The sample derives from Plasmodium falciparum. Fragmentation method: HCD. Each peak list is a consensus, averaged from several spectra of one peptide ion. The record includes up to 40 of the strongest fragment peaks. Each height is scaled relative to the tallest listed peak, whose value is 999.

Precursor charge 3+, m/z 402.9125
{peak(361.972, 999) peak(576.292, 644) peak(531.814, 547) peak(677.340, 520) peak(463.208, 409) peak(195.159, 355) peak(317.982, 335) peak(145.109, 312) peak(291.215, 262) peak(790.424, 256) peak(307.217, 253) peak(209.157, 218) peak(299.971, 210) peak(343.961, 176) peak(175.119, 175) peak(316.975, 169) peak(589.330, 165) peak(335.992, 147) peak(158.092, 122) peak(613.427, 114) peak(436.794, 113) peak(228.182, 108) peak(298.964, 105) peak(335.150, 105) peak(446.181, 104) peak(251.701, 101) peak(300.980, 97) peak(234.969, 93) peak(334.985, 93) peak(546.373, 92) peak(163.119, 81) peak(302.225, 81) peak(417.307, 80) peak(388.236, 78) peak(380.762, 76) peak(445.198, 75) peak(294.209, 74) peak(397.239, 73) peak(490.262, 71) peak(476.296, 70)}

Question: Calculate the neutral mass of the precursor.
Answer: M = (m/z − 1.00728) × 3 = 1205.716 Da.

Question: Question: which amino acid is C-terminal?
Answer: R, arginine.

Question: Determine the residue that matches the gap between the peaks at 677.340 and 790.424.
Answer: Here the gap is 113.084, a match for leucine or isoleucine (L/I) with its residue mass of 113.084.

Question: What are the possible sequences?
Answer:
  [iTRAQ4plex]-K[iTRAQ4plex]ITLQC[Carbamidomethyl]R - 0.99

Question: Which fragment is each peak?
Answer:
145.109 tag ion
158.092 y1-NH3
175.119 y1
209.157 b1++
307.217 b3-H2O++
335.150 y2
397.239 precursor-NH3+++
417.307 b1
436.794 b5++
445.198 y3-H2O
446.181 y3-NH3
463.208 y3
576.292 y4
613.427 b3-H2O
677.340 y5
790.424 y6

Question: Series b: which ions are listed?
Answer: b1 and b5.

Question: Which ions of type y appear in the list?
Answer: y1, y2, y3, y4, y5 and y6.

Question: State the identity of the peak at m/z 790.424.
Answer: Peak at m/z 790.424, assigned y6: the last 6 residues (ITLQCR), charge 1+.